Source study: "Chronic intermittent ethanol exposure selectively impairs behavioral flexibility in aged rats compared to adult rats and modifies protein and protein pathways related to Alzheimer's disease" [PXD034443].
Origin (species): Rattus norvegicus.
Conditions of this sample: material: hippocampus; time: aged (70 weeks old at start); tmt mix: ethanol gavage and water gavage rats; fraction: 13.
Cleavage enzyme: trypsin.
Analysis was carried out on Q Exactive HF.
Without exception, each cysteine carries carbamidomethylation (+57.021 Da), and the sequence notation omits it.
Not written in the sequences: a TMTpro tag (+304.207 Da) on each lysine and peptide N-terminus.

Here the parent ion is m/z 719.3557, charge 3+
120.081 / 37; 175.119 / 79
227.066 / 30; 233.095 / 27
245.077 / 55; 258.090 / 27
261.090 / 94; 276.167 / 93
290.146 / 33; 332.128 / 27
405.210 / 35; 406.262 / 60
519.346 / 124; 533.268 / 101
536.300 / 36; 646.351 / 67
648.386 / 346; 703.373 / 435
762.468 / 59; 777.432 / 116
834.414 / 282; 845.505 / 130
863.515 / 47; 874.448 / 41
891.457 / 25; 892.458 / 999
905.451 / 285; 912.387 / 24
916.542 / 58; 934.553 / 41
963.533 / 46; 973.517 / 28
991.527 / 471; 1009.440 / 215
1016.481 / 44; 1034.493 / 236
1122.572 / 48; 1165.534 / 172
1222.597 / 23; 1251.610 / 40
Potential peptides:
- TLEEDVMEAMGIQETR | 99%
Modified residues: only the fixed ones; Mass error: -0.4 ppm; Intensity explained: 85%; Backbone bonds with an ion: 15 of 15; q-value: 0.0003; Protein: Large ribosomal subunit protein uL24m (Mrpl24, Q66H47); Location: 193-208; Order taken from the database: none
Annotated peaks:
892.46 → b5
991.53 → b6
703.37 → y6
648.39 → b3
905.45 → y8
834.41 → y7
1034.49 → y9
1165.53 → y10
519.35 → b2
777.43 → b4
533.27 → y4
261.09 → internal-ME
276.17 → y2
175.12 → y1
646.35 → y5
406.26 → b1
245.08 → internal-ED
1122.57 → b7
963.53 → a6
1016.48 → y9-H2O
874.45 → b5-H2O
1251.61 → b8
405.21 → y3
227.07 → internal-ED-H2O
973.52 → b6-H2O
332.13 → internal-MEA
233.10 → internal-ME-CO